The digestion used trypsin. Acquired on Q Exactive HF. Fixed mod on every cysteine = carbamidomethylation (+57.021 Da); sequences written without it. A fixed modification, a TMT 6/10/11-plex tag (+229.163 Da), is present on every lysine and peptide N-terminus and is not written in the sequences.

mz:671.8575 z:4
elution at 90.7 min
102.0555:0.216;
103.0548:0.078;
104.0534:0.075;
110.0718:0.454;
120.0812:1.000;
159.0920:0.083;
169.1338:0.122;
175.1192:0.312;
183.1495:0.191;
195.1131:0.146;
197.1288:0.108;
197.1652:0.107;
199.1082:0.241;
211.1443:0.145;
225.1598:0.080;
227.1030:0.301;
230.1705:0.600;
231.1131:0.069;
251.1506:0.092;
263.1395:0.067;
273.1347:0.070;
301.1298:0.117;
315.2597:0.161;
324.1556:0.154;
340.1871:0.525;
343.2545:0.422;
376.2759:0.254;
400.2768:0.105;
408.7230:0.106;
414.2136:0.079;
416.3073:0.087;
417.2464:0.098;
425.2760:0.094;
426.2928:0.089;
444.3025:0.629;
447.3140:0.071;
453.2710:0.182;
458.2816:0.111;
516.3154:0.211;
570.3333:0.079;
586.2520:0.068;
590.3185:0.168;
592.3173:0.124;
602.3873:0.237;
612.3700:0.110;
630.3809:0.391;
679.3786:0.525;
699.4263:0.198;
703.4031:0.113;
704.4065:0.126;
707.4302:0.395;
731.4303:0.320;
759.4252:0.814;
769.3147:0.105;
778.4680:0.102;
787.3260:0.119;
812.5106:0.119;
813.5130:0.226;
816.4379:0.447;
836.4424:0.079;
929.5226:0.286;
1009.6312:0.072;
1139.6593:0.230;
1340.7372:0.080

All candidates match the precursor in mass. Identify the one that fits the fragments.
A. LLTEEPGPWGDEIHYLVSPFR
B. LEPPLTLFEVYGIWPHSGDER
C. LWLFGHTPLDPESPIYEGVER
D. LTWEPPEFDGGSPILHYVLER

D, sequence LTWEPPEFDGGSPILHYVLER.

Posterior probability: 99%
Peak identities: 102.0555 (immonium E), 110.0718 (immonium H), 120.0812 (immonium F), 159.0920 (immonium W), 175.1192 (y1), 183.1495 (int PI-CO), 195.1131 (int PP), 199.1082 (int EP-CO), 211.1443 (int PI), 227.1030 (int EP), 230.1705 (intact tag), 251.1506 (int LH), 263.1395 (int YV), 273.1347 (int HY-CO), 301.1298 (int HY), 315.2597 (a1), 324.1556 (int EPP), 343.2545 (b1), 408.7230 (y6++), 414.2136 (int LHY), 416.3073 (a2), 417.2464 (y3), 426.2928 (b2-H2O), 444.3025 (b2), 516.3154 (y4), 570.3333 (y9++), 586.2520 (int PPEFD), 602.3873 (a3), 612.3700 (b3-H2O), 630.3809 (b3), 679.3786 (y5), 731.4303 (a4), 759.4252 (b4), 816.4379 (y6), 929.5226 (y7), 1139.6593 (y9), 1340.7372 (y12)